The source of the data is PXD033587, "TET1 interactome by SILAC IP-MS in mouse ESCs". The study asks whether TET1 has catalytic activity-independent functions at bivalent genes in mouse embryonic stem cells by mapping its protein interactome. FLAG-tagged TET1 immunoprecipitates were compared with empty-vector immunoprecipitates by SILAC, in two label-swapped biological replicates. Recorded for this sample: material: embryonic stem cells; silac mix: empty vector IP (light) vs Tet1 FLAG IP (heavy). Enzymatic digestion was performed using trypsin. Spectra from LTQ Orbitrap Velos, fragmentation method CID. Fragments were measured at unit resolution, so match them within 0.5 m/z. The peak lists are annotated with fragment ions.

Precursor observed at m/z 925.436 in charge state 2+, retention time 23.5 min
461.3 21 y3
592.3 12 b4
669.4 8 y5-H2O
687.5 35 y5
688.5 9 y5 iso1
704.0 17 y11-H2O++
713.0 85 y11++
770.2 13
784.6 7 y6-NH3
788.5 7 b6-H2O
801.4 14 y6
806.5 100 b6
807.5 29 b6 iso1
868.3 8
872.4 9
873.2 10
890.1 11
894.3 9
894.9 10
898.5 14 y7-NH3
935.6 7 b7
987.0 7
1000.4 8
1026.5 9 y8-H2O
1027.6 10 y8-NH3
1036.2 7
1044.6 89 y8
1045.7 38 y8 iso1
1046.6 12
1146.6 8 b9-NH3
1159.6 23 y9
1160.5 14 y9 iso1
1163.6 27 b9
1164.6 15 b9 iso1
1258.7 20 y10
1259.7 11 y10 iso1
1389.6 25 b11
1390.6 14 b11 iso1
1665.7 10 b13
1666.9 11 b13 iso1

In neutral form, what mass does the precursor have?
1848.857 Da, calculated as (m/z − 1.00728) × 2.

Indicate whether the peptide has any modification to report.
Modified: yes (a heavy SILAC label on R4 and a heavy SILAC label on R14).

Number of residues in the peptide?
Residue count: 14.

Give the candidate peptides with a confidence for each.
YFDR(+10.01)VDENNPEYLR(+10.01)
Confidence: 99%
Runners-up: none close

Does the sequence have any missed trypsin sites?
No.